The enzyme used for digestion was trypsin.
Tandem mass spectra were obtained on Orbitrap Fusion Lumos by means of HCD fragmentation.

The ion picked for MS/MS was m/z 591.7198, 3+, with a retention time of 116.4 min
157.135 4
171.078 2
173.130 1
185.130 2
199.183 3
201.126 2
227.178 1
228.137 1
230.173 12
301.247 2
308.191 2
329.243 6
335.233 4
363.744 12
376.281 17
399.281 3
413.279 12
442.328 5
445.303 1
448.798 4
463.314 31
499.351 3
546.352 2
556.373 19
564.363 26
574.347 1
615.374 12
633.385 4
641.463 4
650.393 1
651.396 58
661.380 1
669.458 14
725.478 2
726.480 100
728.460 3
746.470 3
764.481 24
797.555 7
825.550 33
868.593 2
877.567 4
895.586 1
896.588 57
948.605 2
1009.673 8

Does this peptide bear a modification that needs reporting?
Yes. Modification(s): a TMT 6/10/11-plex tag on the N-terminus and a TMT 6/10/11-plex tag on K14.

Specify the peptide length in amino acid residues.
Its length is 14 residues.

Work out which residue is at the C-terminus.
K = lysine.

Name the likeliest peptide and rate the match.
1. [TMT6plex]-VLGGLGVAILSTSK[TMT6plex] (secure)

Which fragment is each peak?
157.14 is internal AI-CO; 173.13 is internal LS-CO; 185.13 is internal AI; 199.18 is internal IL-CO; 201.13 is internal LS; 227.18 is internal IL; 228.14 is internal LGG; 230.17 is whole tag; 301.25 is a1; 329.24 is b1; 376.28 is y1; 442.33 is b2; 445.30 is y2-H2O; 463.31 is y2; 499.35 is b3; 546.35 is y3-H2O; 556.37 is b4; 564.36 is y3; 633.39 is y4-H2O; 641.46 is a5; 651.40 is y4; 669.46 is b5; 726.48 is b6; 746.47 is y5-H2O; 764.48 is y5; 797.56 is a7; 825.55 is b7; 868.59 is a8; 877.57 is y6; 896.59 is b8; 948.61 is y7; 1009.67 is b9

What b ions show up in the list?
b1, b2, b3, b4, b5, b6, b7, b8 and b9.

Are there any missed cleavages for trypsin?
No.

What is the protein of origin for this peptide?
Small ribosomal subunit protein uS8 (rpsH, B8G1Y0), residues 97 to 110.